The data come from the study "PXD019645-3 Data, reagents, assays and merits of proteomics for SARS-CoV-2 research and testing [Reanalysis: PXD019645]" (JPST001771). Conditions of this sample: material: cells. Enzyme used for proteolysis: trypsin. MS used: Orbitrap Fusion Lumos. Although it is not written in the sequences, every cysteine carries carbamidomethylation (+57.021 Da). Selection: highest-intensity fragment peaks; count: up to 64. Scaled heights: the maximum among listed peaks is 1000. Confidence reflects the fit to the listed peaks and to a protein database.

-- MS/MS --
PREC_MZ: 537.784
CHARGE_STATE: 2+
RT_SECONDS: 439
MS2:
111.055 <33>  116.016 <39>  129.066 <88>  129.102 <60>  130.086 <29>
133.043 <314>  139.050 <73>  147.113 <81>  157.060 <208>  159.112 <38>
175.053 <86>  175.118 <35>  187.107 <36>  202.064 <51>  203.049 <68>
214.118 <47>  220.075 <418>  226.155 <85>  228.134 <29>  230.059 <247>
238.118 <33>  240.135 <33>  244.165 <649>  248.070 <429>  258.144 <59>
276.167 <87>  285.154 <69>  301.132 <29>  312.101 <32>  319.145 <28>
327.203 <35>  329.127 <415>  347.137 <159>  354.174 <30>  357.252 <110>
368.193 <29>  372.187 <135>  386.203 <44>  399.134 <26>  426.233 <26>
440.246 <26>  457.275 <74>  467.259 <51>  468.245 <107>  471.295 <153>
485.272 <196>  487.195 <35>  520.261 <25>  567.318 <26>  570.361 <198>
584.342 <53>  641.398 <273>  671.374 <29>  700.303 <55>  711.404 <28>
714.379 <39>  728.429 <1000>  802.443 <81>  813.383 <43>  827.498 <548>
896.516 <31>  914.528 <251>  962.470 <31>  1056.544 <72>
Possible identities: {"CSVSAVNLPK": "near certain"}
Molecular formula: C45H79N13O15S; Calculated monoisotopic mass: 1073.5539 Da; Share of listed intensity explained: 76%; Cleavages seen: 9 of 9; Neutral mass: 1073.553 Da; Order not fixed by the main ion series: none
Peak annotations:
129.102 y1-H2O
130.086 y1-NH3
133.043 a1
147.113 y1
159.112 int. SV-CO
187.107 int. SV
214.118 int. VN
220.075 a2
226.155 y2-H2O
228.134 int. NL
230.059 b2-H2O
240.135 int. VSA-H2O
244.165 y2
248.070 b2
258.144 int. VSA
285.154 int. AVN
319.145 a3
327.203 int. VNL
329.127 b3-H2O
347.137 b3
357.252 y3
372.187 int. SAVN
471.295 y4
487.195 b5-H2O
570.361 y5
641.398 y6
700.303 b7-H2O
711.404 y7-NH3
728.429 y7
827.498 y8
896.516 y9-H2O
914.528 y9